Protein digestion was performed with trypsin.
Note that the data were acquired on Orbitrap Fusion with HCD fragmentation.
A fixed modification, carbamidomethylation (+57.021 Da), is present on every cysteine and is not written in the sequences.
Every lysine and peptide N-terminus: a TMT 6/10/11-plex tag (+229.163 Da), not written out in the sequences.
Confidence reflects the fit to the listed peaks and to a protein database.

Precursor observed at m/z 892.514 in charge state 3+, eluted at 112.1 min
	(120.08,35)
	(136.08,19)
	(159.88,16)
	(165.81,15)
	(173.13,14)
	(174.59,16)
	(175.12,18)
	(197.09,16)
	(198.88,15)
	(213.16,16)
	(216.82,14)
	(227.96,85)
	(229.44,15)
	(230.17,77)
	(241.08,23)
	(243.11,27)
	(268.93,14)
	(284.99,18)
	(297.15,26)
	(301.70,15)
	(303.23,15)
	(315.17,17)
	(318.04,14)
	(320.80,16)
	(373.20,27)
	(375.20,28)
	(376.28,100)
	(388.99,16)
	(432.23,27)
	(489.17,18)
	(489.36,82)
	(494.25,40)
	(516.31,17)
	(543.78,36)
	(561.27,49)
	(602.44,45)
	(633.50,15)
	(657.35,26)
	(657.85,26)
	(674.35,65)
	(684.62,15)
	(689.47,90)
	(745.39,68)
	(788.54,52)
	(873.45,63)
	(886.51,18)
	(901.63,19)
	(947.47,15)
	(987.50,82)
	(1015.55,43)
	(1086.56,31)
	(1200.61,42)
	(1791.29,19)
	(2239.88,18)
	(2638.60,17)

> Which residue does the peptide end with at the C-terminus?
K, lysine.

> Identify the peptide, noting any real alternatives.
SDELAQNVNLSINFLVSLLK (99%)

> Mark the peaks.
| m/z | ion |
|---|---|
| 376.28 | y1 |
| 689.47 | y4 |
| 987.50 | b7 |
| 489.36 | y2 |
| 230.17 | intact tag |
| 745.39 | b5 |
| 674.35 | b4 |
| 873.45 | b6 |
| 788.54 | y5 |
| 561.27 | b3 |
| 602.44 | y3 |
| 1200.61 | b9 |
| 120.08 | F immonium |
| 1086.56 | b8 |
| 375.20 | int INF |
| 243.11 | int QN |
| 432.23 | b2 |
| 297.15 | int NLS-18 |
| 901.63 | y6 |
| 886.51 | precursor-18^3+ |
| 315.17 | int NLS |
| 213.16 | int LV |

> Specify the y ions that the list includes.
y1, y2, y3, y4, y5 and y6.

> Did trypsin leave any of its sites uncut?
No missed sites.

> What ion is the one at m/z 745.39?
That peak, m/z 745.39, is b5: the first 5 residues (SDELA), charge 1+.

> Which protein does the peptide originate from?
Large ribosomal subunit protein uL1 (RpL10Ab, Q9VTP4), residues 176 to 195.